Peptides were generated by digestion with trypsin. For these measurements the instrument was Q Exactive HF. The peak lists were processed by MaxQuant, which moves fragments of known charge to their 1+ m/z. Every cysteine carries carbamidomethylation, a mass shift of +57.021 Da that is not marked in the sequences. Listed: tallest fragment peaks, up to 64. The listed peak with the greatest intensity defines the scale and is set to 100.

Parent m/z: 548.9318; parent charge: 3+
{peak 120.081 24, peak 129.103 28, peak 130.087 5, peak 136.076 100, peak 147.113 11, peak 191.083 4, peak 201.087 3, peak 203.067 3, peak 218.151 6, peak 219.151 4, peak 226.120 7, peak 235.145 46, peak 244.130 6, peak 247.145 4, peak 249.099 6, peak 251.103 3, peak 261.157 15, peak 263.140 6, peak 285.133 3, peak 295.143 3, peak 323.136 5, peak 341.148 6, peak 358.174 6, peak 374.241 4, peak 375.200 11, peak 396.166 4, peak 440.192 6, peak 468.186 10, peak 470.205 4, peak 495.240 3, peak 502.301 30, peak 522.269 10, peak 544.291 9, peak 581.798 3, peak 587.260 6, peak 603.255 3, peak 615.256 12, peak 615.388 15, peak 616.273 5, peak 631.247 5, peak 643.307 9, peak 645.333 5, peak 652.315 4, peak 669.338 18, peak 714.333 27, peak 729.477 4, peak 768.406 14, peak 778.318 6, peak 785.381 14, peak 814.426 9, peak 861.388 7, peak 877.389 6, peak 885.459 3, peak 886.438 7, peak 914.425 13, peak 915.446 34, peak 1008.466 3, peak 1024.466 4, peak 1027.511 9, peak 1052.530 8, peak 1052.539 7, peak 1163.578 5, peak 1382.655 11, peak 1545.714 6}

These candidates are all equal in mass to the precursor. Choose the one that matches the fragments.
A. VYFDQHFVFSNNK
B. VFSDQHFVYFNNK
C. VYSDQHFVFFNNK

C fits best. Match counts for b and y ions: 6 for A, 8 for B and 11 for C.

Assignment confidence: near certain
Labelled peaks: Imm-F at 120.08; y1-H2O at 129.10; y1-NH3 at 130.09; Imm-Y at 136.08; y1 at 147.11; internal-SD at 203.07; internal-FV-CO at 219.15; a2 at 235.15; y2-NH3 at 244.13; internal-FV at 247.15; internal-YS at 251.10; y2 at 261.16; b2 at 263.14; internal-FF at 295.14; y3-NH3 at 358.17; y3 at 375.20; internal-SDQH at 468.19; y4 at 522.27; y5-NH3 at 652.32; y5 at 669.34; y6 at 768.41; b7 at 877.39; y8 at 1052.53; y9-NH3 at 1163.58; y11 at 1382.66; y12 at 1545.71